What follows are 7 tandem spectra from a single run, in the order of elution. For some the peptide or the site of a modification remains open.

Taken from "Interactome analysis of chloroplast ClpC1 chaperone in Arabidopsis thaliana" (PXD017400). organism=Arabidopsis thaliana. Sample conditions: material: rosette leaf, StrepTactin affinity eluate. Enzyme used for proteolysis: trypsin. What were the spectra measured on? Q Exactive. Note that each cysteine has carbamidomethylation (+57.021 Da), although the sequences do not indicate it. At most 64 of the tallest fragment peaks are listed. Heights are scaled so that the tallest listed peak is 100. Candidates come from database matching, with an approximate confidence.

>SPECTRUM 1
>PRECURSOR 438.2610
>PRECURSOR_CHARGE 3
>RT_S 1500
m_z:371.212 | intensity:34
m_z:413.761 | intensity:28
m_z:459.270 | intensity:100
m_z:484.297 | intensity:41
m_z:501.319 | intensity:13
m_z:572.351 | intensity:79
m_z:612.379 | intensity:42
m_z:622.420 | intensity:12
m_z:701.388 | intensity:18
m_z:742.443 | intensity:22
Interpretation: LRVDKELGNIR - 0.90
Calculated monoisotopic mass: 1311.7623 Da
Backbone bonds with an ion: 4 of 10
Neutral mass: 1311.761 Da
Peaks accounted for: y4 (459.270), y5 (572.351), y6 (701.388), b4 (484.297), b5 (612.379), b6²⁺ (371.212)

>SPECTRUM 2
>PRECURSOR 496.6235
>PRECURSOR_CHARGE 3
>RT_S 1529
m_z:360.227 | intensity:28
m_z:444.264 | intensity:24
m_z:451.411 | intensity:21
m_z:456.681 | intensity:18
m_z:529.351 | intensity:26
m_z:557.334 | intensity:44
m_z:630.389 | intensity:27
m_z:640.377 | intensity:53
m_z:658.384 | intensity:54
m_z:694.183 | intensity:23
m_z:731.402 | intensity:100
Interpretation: RLSSITVGQSVVNK - 0.90
Calculated monoisotopic mass: 1486.8467 Da
Backbone bonds with an ion: 5 of 13
Neutral mass: 1486.849 Da
Peaks accounted for: y3 (360.227), y7 (731.402), b4 (444.264), b5 (557.334), b6 (658.384), b6-H2O (640.377), a6 (630.389)

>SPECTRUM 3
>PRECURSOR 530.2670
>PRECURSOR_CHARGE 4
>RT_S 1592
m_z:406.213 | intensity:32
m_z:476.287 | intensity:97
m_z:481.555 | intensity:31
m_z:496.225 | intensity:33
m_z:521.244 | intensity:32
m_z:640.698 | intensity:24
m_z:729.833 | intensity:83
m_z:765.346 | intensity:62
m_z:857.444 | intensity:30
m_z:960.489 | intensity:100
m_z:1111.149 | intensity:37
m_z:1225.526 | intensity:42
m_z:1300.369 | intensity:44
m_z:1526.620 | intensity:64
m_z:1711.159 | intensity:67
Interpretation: KTFVIASNCHPQTIDVCK - 0.90
Calculated monoisotopic mass: 2117.0398 Da
Backbone bonds with an ion: 6 of 17
Neutral mass: 2117.039 Da
Peaks accounted for: y3 (406.213), y4 (521.244), y8 (960.489), y12²⁺ (729.833), y13²⁺ (765.346), b4 (476.287)

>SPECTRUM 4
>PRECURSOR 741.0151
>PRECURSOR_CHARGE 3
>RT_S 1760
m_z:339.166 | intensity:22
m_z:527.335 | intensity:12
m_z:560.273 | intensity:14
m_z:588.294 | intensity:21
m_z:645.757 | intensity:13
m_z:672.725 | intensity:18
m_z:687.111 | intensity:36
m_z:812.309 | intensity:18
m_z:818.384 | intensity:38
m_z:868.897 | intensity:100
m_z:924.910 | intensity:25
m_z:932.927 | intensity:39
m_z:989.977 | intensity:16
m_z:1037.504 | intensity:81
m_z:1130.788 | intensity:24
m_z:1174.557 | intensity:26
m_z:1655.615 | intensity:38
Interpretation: ENLQTCSTLHGDAFNSAISR - 0.90
Calculated monoisotopic mass: 2220.0229 Da
Backbone bonds with an ion: 5 of 19
Neutral mass: 2220.023 Da
Peaks accounted for: y10 (1037.504), y11 (1174.557), y15²⁺ (818.384), y16²⁺ (868.897), y17²⁺ (932.927), b3-H2O (339.166)

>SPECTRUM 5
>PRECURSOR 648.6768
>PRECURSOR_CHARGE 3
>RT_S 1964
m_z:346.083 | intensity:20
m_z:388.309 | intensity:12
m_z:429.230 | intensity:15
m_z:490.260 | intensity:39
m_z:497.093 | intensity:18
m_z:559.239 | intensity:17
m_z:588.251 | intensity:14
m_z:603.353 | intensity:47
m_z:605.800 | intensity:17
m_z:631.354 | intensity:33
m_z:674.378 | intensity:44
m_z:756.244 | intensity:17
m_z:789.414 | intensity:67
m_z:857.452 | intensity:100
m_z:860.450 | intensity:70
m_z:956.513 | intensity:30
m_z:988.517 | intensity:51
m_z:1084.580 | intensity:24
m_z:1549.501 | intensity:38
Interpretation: KVLLDCGAVQADALTVDR - 0.90
Calculated monoisotopic mass: 1943.0146 Da
Backbone bonds with an ion: 7 of 17
Neutral mass: 1943.009 Da
Peaks accounted for: y4 (490.260), y5 (603.353), y6 (674.378), y7 (789.414), y8 (860.450), y9 (988.517), b8 (857.452), b8²⁺ (429.230), b9 (956.513), b10 (1084.580)

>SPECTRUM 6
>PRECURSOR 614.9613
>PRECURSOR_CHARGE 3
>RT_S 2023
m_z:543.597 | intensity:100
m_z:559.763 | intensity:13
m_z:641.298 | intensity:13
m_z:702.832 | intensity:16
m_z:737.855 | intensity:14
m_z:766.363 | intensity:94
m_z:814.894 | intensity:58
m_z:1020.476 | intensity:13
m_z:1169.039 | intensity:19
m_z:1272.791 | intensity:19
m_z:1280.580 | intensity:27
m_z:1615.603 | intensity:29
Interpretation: [Acetyl]-ATPGASSARDEFVYMAK - 0.60
Neutral mass: 1841.862 Da
Peaks accounted for: y13²⁺ (737.855), y14²⁺ (766.363), y15²⁺ (814.894), y15³⁺ (543.597)

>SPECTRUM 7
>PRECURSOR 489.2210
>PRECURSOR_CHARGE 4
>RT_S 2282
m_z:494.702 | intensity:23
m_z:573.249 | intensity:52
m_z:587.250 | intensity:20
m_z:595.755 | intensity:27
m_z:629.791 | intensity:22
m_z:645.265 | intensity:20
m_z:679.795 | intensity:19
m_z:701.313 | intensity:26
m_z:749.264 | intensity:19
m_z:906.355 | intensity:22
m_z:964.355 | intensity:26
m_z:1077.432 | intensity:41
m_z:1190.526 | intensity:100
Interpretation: unknown
Neutral mass: 1952.855 Da